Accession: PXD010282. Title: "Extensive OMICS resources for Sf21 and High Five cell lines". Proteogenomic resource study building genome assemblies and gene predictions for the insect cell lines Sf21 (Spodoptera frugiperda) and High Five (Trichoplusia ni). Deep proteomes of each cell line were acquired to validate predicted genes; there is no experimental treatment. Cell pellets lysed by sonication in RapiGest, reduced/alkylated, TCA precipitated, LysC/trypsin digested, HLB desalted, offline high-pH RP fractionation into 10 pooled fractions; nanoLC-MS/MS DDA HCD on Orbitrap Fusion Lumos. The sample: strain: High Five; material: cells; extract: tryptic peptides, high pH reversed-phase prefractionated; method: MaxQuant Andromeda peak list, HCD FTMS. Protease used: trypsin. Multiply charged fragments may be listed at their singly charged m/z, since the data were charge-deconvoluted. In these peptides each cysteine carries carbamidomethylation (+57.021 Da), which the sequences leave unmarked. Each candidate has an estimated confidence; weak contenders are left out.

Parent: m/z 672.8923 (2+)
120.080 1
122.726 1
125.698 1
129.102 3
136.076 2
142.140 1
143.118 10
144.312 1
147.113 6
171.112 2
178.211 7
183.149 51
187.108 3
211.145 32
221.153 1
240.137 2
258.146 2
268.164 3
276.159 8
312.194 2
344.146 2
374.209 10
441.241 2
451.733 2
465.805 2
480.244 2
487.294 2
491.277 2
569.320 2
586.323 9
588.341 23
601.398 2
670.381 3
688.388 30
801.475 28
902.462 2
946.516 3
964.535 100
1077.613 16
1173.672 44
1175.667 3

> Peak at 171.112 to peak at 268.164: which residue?
Subtraction gives 97.052, which matches the residue mass of proline (P) (97.053).

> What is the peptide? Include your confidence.
GLPIYLTPTIEK
Probability: 99%

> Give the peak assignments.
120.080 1 unknown
122.726 1 unknown
125.698 1 unknown
129.102 3 y1-H2O
136.076 2 immonium Y
142.140 1 unknown
143.118 10 a2
144.312 1 unknown
147.113 6 y1
171.112 2 b2
178.211 7 unknown
183.149 51 internal-LP-CO
187.108 3 unknown
211.145 32 internal-LP
221.153 1 unknown
240.137 2 unknown
258.146 2 y2-H2O
268.164 3 b3
276.159 8 y2
312.194 2 internal-LTP
344.146 2 unknown
374.209 10 internal-PIY
441.241 2 unknown
451.733 2 unknown
465.805 2 unknown
480.244 2 unknown
487.294 2 internal-LPIY
491.277 2 unknown
569.320 2 y5-H2O
586.323 9 unknown
588.341 23 internal-PIYLT
601.398 2 unknown
670.381 3 y6-H2O
688.388 30 y6
801.475 28 y7
902.462 2 unknown
946.516 3 y8-H2O
964.535 100 y8
1077.613 16 y9
1173.672 44 unknown
1175.667 3 unknown

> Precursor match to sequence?
By calculation the m/z is 672.8923, which means an error of 0.0 ppm.